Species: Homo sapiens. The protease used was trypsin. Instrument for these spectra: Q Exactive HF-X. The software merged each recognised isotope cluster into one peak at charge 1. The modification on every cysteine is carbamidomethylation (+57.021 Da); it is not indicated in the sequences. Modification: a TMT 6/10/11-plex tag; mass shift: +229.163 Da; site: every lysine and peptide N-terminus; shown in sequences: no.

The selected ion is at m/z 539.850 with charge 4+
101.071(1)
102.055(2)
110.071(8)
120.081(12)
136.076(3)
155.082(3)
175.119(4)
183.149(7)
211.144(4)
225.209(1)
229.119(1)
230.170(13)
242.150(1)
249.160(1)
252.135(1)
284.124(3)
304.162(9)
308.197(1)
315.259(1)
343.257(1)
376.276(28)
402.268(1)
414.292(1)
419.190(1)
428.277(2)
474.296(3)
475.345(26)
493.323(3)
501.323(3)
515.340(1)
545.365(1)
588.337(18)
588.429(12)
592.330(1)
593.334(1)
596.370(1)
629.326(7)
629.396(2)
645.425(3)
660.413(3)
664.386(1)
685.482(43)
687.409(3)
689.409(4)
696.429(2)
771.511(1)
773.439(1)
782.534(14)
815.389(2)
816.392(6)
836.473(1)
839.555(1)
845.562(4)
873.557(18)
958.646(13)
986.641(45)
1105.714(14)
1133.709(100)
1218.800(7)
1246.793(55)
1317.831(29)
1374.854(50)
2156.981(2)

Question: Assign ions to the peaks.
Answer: y1 376.276; y2 475.345; y3 588.429; y4 685.482; y5 782.534; y6 839.555; b4 873.557; b5 986.641; b6 1133.709; b7 1246.793; b8 1317.831; b9 1374.854; b4-H2O^2+ 428.277; a4 845.562; a5 958.646; a6 1105.714; a7 1218.800; GP internal 155.082; PL-CO internal 183.149; PL internal 211.144; LAG internal 242.150; GPP internal 252.135; PPL internal 308.197; immonium Q 101.071; immonium F 120.081; whole tag 230.170

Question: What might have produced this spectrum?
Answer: KQGTIFLAGPPLVK
Conf.: secure, 99%
Other contenders: n/a

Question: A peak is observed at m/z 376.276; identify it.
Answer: m/z: 376.276 | Ion: y1 | Description: the last residue (K), charge 1+